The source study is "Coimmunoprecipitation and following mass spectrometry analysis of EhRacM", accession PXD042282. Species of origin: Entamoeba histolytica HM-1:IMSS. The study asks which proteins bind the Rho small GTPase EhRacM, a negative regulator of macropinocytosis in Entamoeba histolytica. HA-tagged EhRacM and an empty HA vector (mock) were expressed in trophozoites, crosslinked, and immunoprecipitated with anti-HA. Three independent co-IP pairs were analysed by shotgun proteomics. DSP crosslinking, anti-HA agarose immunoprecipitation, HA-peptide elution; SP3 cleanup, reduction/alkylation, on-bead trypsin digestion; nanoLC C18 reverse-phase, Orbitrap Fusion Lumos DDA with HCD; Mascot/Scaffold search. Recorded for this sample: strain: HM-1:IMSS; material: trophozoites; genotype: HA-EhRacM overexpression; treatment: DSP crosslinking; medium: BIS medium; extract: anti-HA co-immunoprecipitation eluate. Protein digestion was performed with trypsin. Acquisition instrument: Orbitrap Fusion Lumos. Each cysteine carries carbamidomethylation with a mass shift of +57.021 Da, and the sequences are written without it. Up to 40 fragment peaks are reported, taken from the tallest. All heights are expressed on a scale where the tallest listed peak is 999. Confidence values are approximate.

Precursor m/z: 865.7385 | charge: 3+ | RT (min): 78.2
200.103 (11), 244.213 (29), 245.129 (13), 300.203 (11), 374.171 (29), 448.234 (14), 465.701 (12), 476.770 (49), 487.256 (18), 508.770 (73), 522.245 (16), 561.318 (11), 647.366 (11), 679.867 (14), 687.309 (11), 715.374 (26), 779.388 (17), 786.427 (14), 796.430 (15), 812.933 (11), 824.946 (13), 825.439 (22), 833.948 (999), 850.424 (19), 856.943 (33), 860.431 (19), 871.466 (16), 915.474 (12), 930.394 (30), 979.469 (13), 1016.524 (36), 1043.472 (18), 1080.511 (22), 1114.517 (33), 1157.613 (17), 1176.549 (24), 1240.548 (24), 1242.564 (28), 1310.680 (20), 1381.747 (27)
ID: ETHGYVGADLAQLCTEAAM[+15.9949]LCIR, 90%
Mods: oxidation on M19
Formula: C108H175N31O37S3
Precursor mass error: +0.4 ppm
Matched intensity: 19%
Interpreted peaks:
448.234,y3
465.701,b9^2
522.245,b10^2
561.318,y4
687.309,b6
779.388,y6
786.427,y7-CH4SO
850.424,y7
915.474,y8-CH4SO
930.394,b9
979.469,y8
1016.524,y9-CH4SO
1043.472,b10
1080.511,y9
1114.517,b11
1176.549,y10-CH4SO
1240.548,y10
1242.564,b12